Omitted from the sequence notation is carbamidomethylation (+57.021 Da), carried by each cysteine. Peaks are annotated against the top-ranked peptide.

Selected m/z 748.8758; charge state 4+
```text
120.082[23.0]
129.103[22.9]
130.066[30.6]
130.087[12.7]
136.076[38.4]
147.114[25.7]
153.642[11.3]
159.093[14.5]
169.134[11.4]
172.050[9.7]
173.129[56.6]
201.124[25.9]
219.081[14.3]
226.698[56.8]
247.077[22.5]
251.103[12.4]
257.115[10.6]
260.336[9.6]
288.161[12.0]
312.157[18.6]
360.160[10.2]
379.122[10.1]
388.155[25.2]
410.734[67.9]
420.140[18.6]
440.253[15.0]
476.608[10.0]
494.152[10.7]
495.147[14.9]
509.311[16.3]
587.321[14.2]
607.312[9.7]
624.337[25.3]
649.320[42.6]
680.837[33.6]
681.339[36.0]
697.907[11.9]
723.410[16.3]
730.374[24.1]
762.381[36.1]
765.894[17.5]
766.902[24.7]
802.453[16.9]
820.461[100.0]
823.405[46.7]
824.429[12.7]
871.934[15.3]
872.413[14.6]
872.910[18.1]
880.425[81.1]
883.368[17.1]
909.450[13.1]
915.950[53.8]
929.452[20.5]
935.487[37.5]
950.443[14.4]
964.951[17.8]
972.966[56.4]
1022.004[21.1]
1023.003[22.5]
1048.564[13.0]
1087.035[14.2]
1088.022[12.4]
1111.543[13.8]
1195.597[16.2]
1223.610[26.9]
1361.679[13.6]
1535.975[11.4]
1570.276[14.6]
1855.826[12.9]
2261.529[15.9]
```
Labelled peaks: F immonium at 120.082, y1-H2O at 129.103, y1-NH3 at 130.087, y1 at 147.114, int DPV at 312.157, y7²⁺ at 410.734, int PVDK at 440.253, y4 at 509.311, int PVDKF at 587.321, y5-NH3 at 607.312, y5 at 624.337, b11²⁺ at 680.837, b11²⁺ 13C at 681.339, y6 at 723.410, b12²⁺ at 730.374, b6 at 762.381, b13²⁺ at 765.894, y7-H2O at 802.453, y7 at 820.461, b14²⁺ at 823.405, b15²⁺ at 880.425, b7 at 909.450, b16²⁺ at 915.950, y8 at 935.487, b17²⁺ at 972.966, y9 at 1048.564, b19²⁺ at 1087.035, b10 at 1223.610
Peptide candidates:
#1 DRFETIFSNLHVADNANLDPVDKFSK (99%)
Elemental formula: C133H202N36O43
Theoretical neutral mass: 2991.4726 Da
Observed mass: 2991.474 Da

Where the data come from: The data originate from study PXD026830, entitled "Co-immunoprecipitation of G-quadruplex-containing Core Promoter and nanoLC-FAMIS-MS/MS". Source species: Homo sapiens. Peptides were produced with trypsin as the protease. Tandem mass spectra were obtained on Orbitrap Exploris 480 by means of HCD fragmentation.